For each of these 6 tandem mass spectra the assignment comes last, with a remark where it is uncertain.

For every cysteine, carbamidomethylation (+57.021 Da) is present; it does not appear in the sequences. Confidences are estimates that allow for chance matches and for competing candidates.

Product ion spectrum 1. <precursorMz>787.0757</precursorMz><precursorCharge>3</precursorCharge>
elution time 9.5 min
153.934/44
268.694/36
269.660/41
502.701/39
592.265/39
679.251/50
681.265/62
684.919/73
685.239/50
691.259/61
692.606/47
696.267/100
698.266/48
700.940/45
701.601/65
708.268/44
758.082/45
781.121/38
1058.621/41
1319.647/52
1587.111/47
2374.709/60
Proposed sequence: no confident match

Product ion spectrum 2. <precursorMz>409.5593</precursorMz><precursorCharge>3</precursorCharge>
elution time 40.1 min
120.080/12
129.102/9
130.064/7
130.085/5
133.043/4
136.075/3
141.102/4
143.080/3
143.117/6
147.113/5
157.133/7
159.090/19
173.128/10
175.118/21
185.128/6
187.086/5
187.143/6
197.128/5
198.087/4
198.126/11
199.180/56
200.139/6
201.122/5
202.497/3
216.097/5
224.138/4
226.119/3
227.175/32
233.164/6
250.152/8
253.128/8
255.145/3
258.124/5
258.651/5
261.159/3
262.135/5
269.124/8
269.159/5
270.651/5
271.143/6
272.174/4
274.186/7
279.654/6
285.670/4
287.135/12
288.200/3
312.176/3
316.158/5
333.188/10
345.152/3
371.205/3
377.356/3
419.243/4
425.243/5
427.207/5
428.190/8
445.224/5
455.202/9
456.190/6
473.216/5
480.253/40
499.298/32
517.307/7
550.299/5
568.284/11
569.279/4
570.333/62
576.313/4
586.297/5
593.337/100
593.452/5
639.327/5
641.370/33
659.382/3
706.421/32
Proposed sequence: no peptide assigned

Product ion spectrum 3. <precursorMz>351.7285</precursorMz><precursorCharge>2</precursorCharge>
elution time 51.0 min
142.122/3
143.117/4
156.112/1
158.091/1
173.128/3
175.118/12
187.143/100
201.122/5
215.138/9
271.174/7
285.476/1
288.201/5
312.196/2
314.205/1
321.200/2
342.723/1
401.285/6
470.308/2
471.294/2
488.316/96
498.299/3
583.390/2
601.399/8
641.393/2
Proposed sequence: unknown

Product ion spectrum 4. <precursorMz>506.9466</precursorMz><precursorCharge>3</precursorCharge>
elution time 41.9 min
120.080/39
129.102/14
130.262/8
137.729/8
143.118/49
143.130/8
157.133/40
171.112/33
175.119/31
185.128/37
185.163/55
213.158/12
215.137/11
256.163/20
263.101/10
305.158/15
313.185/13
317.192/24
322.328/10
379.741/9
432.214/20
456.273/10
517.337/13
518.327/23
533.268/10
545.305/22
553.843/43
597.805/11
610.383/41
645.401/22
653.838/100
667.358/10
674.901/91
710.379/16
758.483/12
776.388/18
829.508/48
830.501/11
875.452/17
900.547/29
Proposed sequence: no peptide assigned

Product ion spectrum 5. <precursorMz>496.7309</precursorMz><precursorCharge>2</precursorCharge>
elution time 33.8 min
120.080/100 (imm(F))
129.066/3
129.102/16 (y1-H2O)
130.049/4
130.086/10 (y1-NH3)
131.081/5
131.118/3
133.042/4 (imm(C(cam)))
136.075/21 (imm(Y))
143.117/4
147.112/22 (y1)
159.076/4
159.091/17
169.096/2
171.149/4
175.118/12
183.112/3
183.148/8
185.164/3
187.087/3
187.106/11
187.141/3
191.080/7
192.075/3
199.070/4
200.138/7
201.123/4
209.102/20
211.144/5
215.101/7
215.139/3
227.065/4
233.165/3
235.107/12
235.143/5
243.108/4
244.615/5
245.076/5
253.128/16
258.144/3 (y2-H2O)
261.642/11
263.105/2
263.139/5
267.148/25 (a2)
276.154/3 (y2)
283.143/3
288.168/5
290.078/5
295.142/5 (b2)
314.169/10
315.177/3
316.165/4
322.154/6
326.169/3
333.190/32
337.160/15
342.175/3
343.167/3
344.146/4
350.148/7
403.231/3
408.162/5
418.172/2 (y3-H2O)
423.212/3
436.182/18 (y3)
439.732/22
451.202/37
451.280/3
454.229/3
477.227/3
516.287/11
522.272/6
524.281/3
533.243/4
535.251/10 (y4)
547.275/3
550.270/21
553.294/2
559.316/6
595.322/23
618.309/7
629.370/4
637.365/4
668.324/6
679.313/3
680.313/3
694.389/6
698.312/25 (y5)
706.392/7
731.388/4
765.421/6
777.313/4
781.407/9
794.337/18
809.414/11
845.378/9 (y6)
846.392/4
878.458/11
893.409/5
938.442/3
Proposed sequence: FFYVCEK, probability 0.95
Modifications: only the fixed ones; Elemental formula: C48H65N9O12S; Monoisotopic mass: 991.4473 Da; Precursor error: -0.1 ppm

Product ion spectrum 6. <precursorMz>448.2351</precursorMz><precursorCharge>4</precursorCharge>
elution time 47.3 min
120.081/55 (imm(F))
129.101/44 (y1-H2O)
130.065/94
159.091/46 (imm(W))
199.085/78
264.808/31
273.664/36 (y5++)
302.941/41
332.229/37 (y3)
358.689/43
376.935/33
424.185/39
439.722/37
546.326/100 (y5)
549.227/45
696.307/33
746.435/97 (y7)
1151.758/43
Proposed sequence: NWDFRDPISLVDKGK, probability 0.60; none of these, probability 0.40

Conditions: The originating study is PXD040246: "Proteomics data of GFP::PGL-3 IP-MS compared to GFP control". Species of origin: Caenorhabditis elegans. The sample: material: embryos; treatment: heat stress (26 °C); extract: GFP-Trap immunoprecipitation. Enzymatic digestion was performed using trypsin. Recorded with HCD fragmentation (instrument: Orbitrap Exploris 480).